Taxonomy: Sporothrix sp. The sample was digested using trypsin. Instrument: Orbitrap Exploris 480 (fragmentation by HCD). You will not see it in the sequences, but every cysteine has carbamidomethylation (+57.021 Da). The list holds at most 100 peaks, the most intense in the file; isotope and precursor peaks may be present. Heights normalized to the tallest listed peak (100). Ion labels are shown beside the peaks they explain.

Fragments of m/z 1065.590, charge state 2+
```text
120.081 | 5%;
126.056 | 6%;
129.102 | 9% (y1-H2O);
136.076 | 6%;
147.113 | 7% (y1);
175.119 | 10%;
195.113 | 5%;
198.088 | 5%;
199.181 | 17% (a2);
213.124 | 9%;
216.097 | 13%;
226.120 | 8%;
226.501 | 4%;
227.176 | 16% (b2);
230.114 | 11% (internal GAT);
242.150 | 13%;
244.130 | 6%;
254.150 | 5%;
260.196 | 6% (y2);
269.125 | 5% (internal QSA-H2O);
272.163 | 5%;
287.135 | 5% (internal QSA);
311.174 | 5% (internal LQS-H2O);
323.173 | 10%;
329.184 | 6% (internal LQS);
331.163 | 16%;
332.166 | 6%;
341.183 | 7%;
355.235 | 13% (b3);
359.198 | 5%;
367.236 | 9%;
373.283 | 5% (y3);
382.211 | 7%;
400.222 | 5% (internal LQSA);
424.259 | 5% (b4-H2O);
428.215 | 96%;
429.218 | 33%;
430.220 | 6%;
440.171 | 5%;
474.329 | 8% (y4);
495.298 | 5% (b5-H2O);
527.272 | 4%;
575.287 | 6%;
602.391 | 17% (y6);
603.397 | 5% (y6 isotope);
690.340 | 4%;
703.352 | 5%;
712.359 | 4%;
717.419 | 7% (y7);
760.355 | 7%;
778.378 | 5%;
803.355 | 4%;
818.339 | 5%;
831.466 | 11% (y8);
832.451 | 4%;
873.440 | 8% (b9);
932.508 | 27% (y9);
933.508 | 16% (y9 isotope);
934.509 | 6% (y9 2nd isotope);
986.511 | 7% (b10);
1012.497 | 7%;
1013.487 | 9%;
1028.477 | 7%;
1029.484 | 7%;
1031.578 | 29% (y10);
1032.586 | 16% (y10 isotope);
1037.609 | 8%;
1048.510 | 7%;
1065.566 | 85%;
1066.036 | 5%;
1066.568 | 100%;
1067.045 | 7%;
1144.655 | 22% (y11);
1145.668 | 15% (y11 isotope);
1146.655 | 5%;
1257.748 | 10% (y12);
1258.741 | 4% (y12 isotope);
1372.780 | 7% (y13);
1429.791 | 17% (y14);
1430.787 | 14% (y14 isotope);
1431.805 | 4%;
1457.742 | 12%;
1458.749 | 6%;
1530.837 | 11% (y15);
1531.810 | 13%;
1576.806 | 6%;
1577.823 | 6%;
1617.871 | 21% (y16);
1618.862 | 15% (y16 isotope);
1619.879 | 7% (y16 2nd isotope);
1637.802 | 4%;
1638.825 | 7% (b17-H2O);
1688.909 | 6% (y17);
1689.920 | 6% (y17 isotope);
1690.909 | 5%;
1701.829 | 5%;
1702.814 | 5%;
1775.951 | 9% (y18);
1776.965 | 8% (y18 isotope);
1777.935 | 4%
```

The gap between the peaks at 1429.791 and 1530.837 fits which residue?
Gap: 101.046 | Match: threonine (T) | Residue mass: 101.048

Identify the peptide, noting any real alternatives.
ILQSASTGDIIVTNDGATILK (confidence 0.99)

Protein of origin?
CCT-beta (CCT2, A0ABP0CBU5, Sporothrix eucalyptigena), residues 49 to 69 (not unique: other genes encoding it, 1).

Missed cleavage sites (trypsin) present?
There are none.

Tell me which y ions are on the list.
y1, y2, y3, y4, y6, y7, y8, y9, y10, y11, y12, y13, y14, y15, y16, y17 and y18.